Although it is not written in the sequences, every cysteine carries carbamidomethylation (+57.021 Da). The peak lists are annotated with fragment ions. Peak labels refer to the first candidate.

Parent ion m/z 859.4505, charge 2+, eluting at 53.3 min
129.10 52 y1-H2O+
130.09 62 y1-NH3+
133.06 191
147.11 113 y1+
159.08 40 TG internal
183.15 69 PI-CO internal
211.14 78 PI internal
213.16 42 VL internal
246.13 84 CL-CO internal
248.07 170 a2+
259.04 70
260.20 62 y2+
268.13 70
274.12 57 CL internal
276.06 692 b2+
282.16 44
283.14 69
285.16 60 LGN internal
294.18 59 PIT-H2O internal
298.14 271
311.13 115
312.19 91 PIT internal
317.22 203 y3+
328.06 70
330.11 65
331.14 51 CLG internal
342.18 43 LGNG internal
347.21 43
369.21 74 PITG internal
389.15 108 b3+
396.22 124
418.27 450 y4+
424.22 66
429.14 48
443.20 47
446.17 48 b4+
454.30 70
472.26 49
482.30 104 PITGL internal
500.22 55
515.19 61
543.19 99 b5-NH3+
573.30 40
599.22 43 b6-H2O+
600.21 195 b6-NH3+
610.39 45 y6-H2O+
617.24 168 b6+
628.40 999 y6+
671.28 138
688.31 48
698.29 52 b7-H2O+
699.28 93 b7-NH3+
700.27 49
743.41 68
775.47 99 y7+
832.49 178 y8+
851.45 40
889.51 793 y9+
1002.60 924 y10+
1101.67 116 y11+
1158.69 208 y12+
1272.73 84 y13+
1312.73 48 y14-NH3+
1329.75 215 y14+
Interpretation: DCLGNGVLGGFPITGLK, 99%
Modifications: only the fixed ones
Elemental formula: C76H124N20O23S
Share of listed intensity explained: 79%
Bonds covered: 14 of 16
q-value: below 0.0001
Neutral mass: 1716.886 Da
Order taken from the database: D1-C2, P12-I13

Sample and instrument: Sampled organism(s): Prevotella intermedia ATCC 25611 = DSM 20706. The sample: strain: ATCC 25611; medium: brain-heart infusion and tryptic soy broth with hemin, vitamin K and cysteine; time: 24 h growth. Protease used: trypsin. Acquisition was done on Orbitrap Fusion Lumos.